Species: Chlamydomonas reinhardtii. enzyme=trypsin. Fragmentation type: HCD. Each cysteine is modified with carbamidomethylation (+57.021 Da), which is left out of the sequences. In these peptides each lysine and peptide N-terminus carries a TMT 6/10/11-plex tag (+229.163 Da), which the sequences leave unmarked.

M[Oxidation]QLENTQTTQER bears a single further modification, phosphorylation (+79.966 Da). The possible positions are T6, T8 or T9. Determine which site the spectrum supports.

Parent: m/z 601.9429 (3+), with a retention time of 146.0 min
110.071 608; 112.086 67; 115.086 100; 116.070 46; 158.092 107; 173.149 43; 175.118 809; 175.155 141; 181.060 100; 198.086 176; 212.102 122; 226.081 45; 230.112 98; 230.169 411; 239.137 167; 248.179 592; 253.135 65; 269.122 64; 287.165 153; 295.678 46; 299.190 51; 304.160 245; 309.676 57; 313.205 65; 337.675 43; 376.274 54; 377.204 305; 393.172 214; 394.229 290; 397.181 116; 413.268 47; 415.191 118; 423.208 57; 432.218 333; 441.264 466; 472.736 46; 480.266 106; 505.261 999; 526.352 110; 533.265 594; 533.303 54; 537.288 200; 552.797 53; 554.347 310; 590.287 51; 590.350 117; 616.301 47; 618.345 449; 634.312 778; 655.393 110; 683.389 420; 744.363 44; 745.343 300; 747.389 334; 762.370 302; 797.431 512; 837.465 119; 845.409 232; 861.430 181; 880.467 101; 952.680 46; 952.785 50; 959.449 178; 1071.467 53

Fits T6, not T8: y5 at 634.312 and y6 at 762.370. Ion(s) y4 at 533.265, y5 at 634.312 and y6 at 762.370: match for T6, no match for T9. It sits on T6: M[Oxidation]QLENT[Phospho]QTTQER.

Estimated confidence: 0.99
What each peak is:
- b2, 505.261
- y1, 175.118
- y5, 634.312
- y4, 533.265
- b5-CH4SO, 797.431
- b2-CH4SO, 441.264
- b3, 618.345
- b4-CH4SO, 683.389
- whole tag, 230.169
- b4, 747.389
- y3, 432.218
- b3-CH4SO, 554.347
- b1, 377.204
- y6, 762.370
- y6-NH3, 745.343
- y2, 304.160
- y7-H3PO4, 845.409
- b5, 861.430
- y8-H3PO4, 959.449
- internal QT-H2O, 212.102
- y3-NH3, 415.191
- a3, 590.350
- y1-NH3, 158.092
- internal QT, 230.112
- imm. R-NH3, 112.086
- y7-H3PO4^2, 423.208
- y5-H2O, 616.301
- y6-H2O, 744.363